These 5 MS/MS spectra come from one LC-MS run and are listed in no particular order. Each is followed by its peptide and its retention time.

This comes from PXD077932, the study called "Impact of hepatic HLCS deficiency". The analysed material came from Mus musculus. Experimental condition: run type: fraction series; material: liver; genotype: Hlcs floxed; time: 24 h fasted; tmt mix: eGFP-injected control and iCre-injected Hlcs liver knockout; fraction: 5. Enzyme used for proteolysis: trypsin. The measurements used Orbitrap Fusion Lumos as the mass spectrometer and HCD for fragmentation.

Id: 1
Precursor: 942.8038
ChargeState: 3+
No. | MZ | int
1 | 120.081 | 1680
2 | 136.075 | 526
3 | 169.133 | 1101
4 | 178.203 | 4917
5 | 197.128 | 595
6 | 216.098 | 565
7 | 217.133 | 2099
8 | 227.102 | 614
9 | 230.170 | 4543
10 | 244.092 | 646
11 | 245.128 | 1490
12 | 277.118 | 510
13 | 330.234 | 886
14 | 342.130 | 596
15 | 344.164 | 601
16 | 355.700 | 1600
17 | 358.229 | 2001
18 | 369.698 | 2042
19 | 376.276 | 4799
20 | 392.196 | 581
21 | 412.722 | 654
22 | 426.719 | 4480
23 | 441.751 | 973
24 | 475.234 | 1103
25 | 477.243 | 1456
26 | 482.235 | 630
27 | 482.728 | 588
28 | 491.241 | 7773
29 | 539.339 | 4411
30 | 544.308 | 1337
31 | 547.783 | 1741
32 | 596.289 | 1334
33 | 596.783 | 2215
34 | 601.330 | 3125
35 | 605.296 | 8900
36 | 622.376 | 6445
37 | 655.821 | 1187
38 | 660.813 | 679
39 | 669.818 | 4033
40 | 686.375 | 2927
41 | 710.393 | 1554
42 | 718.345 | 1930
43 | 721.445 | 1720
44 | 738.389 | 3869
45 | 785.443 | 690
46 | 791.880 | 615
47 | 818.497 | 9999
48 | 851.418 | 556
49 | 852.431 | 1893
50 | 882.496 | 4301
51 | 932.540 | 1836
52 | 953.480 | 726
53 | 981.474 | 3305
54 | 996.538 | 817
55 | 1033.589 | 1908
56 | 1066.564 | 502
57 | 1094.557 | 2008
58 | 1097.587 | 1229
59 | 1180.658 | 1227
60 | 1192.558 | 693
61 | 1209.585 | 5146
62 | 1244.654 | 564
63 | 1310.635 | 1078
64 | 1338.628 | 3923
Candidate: (tmt)-QWGHNELDEPFFTNPVM(ox)YK(tmt)
Conf.: almost certain
Peak identities: 818.497 is y5-64, 605.296 is b8^2, 491.241 is b6^2, 622.376 is y3-64, 1209.585 is b8, 376.276 is y1, 230.170 is tag ion, 426.719 is b5^2, 539.339 is y2, 882.496 is y5, 669.818 is b9^2, 1338.628 is b9, 738.389 is b4, 981.474 is b6, 601.330 is b3, 686.375 is y3, 596.783 is b8-17^2, 217.133 is PF-28 internal, 369.698 is b4^2, 1094.557 is b7, 358.229 is b1, 718.345 is b10^2, 1033.589 is y7-64, 852.431 is b5, 932.540 is y6-64, 547.783 is b7^2, 721.445 is y4-64, 120.081 is Imm-F, 710.393 is a4, 245.128 is PF internal, 544.308 is b2, 596.289 is b8-18^2, 1097.587 is y7, 1180.658 is y8-64, 169.133 is PV-28 internal, 1310.635 is a9, 441.751 is y5^2, 330.234 is a1, 996.538 is y6, 953.480 is a6, 1192.558 is b8-17, 785.443 is y4, 660.813 is b9-18^2, 244.092 is NE internal, 482.235 is b6-18^2, 791.880 is b11^2, 227.102 is EP internal, 344.164 is PVM(ox) internal, 342.130 is DEP internal, 197.128 is PV internal, 482.728 is b6-17^2, 392.196 is PFF internal, 216.098 is TN internal, 1244.654 is y8, 136.075 is Imm-Y, 1066.564 is a7
Eluted at 65.7 min

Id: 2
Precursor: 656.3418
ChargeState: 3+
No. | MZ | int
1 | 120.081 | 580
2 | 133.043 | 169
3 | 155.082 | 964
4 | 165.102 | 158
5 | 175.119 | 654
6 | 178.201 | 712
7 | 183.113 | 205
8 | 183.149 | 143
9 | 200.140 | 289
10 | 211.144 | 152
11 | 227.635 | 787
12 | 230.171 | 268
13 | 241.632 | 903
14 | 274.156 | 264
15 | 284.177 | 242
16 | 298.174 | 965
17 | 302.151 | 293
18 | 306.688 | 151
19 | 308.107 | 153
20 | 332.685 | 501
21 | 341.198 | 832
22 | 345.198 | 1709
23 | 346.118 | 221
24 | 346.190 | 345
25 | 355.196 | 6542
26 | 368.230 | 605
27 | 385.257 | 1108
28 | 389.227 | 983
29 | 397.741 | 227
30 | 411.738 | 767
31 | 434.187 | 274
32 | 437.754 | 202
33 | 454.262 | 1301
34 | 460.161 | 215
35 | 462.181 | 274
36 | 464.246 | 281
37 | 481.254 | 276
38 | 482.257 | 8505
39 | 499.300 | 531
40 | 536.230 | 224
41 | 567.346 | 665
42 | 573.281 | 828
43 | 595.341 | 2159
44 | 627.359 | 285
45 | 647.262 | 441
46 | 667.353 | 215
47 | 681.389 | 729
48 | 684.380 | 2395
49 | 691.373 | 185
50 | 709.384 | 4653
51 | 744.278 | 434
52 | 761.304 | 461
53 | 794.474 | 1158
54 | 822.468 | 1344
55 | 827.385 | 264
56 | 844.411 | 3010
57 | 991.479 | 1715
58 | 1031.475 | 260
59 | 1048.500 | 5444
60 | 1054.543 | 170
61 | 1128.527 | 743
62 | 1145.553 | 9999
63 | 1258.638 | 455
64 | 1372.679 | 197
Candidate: (tmt)-DHINLPGFC(cam)GQNPLR
Conf.: almost certain
Peak identities: 1145.553 is y10, 482.257 is b2, 355.196 is b4^2, 1048.500 is y9, 709.384 is b4, 844.411 is y7, 684.380 is y6, 595.341 is b3, 991.479 is y8, 345.198 is b1, 822.468 is b5, 454.262 is a2, 794.474 is a5, 385.257 is y3, 298.174 is b3^2, 155.082 is PG internal, 241.632 is b2^2, 573.281 is y10^2, 411.738 is b5^2, 1128.527 is y10-17, 681.389 is a4, 567.346 is a3, 175.119 is y1, 368.230 is y3-17, 120.081 is Imm-F, 499.300 is y4, 1258.638 is y11, 647.262 is PGFC(cam)GQ internal, 346.190 is b4-18^2, 302.151 is PGF internal, 627.359 is y5, 464.246 is b2-18, 462.181 is PGFC(cam) internal, 230.171 is tag ion, 827.385 is y7-17, 1031.475 is y9-17, 346.118 is C(cam)GQ internal, 667.353 is y6-17, 460.161 is C(cam)GQN internal, 1372.679 is y12, 691.373 is b4-18, 133.043 is Imm-C(cam), 308.107 is FC(cam) internal, 211.144 is LP internal, 183.149 is LP-28 internal
Eluted at 59.0 min

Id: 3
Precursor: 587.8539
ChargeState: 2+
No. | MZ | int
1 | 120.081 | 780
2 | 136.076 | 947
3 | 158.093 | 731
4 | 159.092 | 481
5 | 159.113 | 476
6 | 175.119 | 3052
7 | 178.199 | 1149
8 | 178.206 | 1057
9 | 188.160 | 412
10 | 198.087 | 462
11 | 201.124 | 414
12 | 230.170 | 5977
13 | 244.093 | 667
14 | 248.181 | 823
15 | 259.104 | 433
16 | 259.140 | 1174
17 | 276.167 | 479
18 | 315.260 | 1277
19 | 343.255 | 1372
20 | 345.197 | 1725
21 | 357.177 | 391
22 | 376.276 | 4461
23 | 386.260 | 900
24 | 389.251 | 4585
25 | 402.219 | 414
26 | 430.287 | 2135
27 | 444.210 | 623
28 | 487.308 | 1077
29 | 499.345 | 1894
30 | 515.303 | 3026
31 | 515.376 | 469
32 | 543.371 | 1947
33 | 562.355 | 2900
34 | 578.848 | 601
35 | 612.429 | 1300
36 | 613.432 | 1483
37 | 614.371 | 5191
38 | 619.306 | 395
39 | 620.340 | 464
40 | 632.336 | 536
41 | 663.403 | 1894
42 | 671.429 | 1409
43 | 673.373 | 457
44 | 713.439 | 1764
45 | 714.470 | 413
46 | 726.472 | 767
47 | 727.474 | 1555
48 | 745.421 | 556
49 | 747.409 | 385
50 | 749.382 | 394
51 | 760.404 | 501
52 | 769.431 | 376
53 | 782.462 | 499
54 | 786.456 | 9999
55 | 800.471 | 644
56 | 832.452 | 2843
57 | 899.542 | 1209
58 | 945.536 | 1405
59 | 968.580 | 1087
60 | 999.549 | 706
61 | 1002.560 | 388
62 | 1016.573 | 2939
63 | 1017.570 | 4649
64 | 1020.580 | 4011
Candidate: (tmt)-LSIQDITR
Conf.: almost certain
Peak identities: 786.456 is b5, 230.170 is tag ion, 389.251 is y3, 175.119 is y1, 832.452 is y7, 430.287 is b2, 543.371 is b3, 671.429 is b4, 343.255 is b1, 315.260 is a1, 899.542 is b6, 259.140 is y2-17, 158.093 is y1-17, 444.210 is SIQD internal, 578.848 is p-18^2, 745.421 is y6, 632.336 is y5, 276.167 is y2, 515.376 is a3, 357.177 is IQD internal, 769.431 is b5-17
Eluted at 56.6 min

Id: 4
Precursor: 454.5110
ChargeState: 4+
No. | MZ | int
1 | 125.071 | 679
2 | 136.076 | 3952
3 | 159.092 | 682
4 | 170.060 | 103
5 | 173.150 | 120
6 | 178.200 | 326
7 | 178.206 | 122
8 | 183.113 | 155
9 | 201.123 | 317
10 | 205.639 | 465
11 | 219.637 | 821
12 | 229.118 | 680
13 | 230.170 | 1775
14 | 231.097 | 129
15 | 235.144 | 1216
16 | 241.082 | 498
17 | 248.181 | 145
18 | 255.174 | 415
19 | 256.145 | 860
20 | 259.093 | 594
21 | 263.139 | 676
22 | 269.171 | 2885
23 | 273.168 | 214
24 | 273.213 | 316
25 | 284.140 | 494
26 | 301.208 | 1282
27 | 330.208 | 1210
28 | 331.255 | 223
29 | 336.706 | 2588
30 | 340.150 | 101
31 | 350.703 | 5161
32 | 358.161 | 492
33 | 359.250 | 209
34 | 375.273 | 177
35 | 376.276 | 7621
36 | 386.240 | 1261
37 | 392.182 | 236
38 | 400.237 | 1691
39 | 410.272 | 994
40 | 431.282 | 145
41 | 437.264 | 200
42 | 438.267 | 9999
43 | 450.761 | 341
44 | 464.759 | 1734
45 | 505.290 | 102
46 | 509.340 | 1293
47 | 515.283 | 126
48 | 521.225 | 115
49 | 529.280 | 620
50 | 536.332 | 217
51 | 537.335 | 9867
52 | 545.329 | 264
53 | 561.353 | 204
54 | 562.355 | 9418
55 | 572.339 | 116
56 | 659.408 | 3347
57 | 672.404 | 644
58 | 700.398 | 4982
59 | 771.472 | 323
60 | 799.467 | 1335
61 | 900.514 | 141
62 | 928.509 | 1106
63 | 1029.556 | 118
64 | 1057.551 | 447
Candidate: (tmt)-AHVYVEEVPWK(tmt)
Conf.: almost certain
Peak identities: 438.267 is b2, 537.335 is b3, 562.355 is y2, 376.276 is y1, 350.703 is b4^2, 700.398 is b4, 136.076 is Imm-Y, 659.408 is y3, 269.171 is b3^2, 230.170 is tag ion, 464.759 is b6^2, 400.237 is b5^2, 799.467 is b5, 509.340 is a3, 301.208 is b1, 235.144 is VY-28 internal, 330.208 is y3^2, 928.509 is b6, 410.272 is a2, 256.145 is PW-28 internal, 219.637 is b2^2, 159.092 is Imm-W, 229.118 is VE internal, 263.139 is VY internal, 672.404 is a4, 529.280 is b7^2, 259.093 is EE internal, 241.082 is EE-18 internal, 284.140 is PW internal, 358.161 is VEE internal, 1057.551 is b7, 771.472 is a5, 201.123 is VE-28 internal, 273.213 is a1, 545.329 is y2-17, 392.182 is YVE internal, 273.168 is y2-17^2, 359.250 is y1-17, 900.514 is a6, 231.097 is EE-28 internal, 1029.556 is a7, 521.225 is YVEE internal, 340.150 is VEE-18 internal
Eluted at 57.4 min

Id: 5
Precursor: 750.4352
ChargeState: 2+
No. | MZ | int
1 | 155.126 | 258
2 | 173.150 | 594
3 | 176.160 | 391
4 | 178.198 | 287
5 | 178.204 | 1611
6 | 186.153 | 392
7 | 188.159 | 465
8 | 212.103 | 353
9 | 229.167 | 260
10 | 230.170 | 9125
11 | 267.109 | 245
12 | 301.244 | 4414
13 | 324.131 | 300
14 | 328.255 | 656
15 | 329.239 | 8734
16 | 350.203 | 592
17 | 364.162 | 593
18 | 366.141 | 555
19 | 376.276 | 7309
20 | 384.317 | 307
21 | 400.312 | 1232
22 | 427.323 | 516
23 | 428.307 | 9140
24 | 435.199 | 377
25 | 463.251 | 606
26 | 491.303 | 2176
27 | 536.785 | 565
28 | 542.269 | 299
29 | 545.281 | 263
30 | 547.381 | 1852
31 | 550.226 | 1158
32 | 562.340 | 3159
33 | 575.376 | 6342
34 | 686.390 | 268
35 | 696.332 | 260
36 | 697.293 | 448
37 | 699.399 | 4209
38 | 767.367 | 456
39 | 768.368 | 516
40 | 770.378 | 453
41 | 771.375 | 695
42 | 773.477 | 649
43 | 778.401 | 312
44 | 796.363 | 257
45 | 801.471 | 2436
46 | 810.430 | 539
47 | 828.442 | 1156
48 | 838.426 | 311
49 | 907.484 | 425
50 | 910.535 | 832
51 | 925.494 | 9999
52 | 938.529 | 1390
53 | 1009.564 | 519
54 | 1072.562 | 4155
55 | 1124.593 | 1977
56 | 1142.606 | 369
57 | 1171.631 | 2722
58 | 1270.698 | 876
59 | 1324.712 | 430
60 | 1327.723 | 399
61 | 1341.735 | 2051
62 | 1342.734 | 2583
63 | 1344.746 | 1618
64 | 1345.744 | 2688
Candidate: (tmt)-VVFPEHADK(tmt)
Conf.: almost certain
Peak identities: 925.494 is y6, 428.307 is b2, 230.170 is tag ion, 329.239 is b1, 376.276 is y1, 575.376 is b3, 301.244 is a1, 699.399 is y4, 1072.562 is y7, 562.340 is y3, 1171.631 is y8, 801.471 is b5, 491.303 is y2, 1124.593 is b8, 547.381 is a3, 938.529 is b6, 400.312 is a2, 550.226 is PEHAD internal, 828.442 is y5, 910.535 is a6, 773.477 is a5, 463.251 is y6^2, 364.162 is PEH internal, 350.203 is y4^2, 536.785 is y7^2, 810.430 is y5-18, 1009.564 is b7, 907.484 is y6-18, 435.199 is PEHA internal, 324.131 is HAD internal, 267.109 is EH internal
Eluted at 44.9 min